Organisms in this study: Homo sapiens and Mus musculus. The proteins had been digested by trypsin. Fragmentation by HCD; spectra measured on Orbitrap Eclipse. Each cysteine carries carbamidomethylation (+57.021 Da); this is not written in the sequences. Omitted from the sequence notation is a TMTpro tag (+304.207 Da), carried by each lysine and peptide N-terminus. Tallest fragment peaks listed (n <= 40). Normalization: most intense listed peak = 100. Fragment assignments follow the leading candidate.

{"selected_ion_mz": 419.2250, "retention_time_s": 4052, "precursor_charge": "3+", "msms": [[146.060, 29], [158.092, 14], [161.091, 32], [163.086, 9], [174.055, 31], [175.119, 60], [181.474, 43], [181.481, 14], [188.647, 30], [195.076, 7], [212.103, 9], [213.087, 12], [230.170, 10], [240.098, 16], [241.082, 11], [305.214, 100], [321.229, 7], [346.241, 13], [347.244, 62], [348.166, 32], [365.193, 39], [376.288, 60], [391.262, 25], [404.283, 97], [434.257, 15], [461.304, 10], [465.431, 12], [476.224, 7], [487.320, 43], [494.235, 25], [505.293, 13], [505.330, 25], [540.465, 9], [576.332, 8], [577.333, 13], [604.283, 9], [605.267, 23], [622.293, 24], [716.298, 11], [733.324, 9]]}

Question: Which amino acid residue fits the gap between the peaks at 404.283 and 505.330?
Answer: Taking the difference yields 101.047, in agreement with threonine (T), residue mass 101.048.

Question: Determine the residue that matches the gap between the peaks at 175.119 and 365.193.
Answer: Subtraction gives 190.074, which matches the residue mass of tryptophan (W) with oxidation to kynurenine (190.074).

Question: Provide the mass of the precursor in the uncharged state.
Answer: Taking the proton mass 1.00728 off the m/z and then multiplying by 3 gives 1254.653 Da.

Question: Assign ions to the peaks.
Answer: 175.119 y(1)+ +R; 365.193 y(2)+ +W[Trp->Kynurenin]; 494.235 y(3)+ +E; 622.293 y(4)+ +Q; 404.283 b(1)+ +V; 505.330 b(2)+ +T; 158.092 y(1)-NH3+; 348.166 y(2)-NH3+; 476.224 y(3)-H2O+; 604.283 y(4)-H2O+; 605.267 y(4)-NH3+; 733.324 y(5)-H2O+; 487.320 b(2)-H2O+; 376.288 a(1)+; 305.214 intact tag

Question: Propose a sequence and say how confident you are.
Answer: VTEQEW[Trp->Kynurenin]R
Confidence in the match: probable

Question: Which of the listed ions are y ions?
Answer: y1, y2, y3 and y4.